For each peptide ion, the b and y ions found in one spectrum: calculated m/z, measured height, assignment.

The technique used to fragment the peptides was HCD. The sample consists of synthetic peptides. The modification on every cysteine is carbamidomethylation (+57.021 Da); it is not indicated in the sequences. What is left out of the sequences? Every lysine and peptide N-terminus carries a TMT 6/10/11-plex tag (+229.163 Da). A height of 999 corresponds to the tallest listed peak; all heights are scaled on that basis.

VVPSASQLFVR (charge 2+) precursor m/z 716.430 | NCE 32
175.119  170 y1
274.187  20 y2
329.239  649 b1
421.256  20 y3
428.307  719 b2
502.780  40 y9²⁺
534.340  20 y4
552.314  20 y10²⁺
612.392  30 b4
662.398  10 y5
683.429  60 b5
749.430  30 y6
770.461  30 b6
820.468  30 y7
898.520  110 b7
907.500  40 y8
1004.552  999 y9
1011.604  90 b8
1103.621  430 y10
1158.672  70 b9
1257.740  60 b10

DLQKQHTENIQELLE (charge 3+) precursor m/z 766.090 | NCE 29
148.060  192 y1
261.145  384 y2
345.197  115 b1
374.229  38 y3
472.302  77 b4²⁺
536.332  115 b5²⁺
604.861  346 b6²⁺
655.385  154 b7²⁺
719.906  269 b8²⁺
776.928  692 b9²⁺
833.470  768 b10²⁺
897.499  461 b11²⁺
962.020  999 b12²⁺
1018.562  346 b13²⁺

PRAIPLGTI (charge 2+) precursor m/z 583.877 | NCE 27
132.102  100 y1
233.150  180 y2
290.171  60 y3
334.226  70 b4²⁺
382.753  80 b5²⁺
439.295  230 b6²⁺
467.805  170 b7²⁺
500.308  370 y5
518.329  999 b8²⁺
554.361  30 b3
667.445  320 b4
877.582  180 b6
934.604  150 b7
1035.651  60 b8